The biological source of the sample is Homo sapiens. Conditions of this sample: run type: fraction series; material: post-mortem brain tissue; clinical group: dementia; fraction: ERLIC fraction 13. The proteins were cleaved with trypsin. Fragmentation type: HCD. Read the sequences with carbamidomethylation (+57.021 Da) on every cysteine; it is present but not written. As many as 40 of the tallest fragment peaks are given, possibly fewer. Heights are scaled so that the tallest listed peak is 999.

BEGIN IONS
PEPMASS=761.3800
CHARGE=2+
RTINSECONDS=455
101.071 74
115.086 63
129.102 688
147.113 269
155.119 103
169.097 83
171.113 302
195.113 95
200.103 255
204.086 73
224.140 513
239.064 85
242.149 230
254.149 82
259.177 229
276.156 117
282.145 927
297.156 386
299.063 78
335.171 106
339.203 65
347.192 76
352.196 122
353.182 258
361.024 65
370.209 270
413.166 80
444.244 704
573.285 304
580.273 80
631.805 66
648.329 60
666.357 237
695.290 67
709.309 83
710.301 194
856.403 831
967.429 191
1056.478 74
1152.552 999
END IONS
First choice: (ac)-KAQPAQPADEPAEK (secure, 99%)
Mods: acetylation on the N-terminus
Formula: C65H104N18O24
Calculated mass: 1520.7471 Da
Precursor mass error: -1.1 ppm
Intensity explained: 74%
Bonds covered: 9 of 13
Source protein: Proteasome subunit alpha type-1 (PSMA1, P25786)
Position in protein: 243-256
Order not fixed by the main ion series: P4-Q6, P7-D9
Fragment ions:
101.07,imm(Q)
129.10,y1-H2O+
147.11,y1+
169.10,internal PA
171.11,b1+
200.10,internal AQ
224.14,b2-H2O+
242.15,b2+
276.16,y2+
297.16,internal AQP
347.19,y3+
352.20,b3-H2O+
353.18,b3-NH3+
370.21,b3+
413.17,internal PADE
444.24,y4+
573.29,y5+
580.27,internal PAQPAD
631.81,y12-H2O++
666.36,b6+
856.40,y8+
967.43,y9-NH3+
1152.55,y11+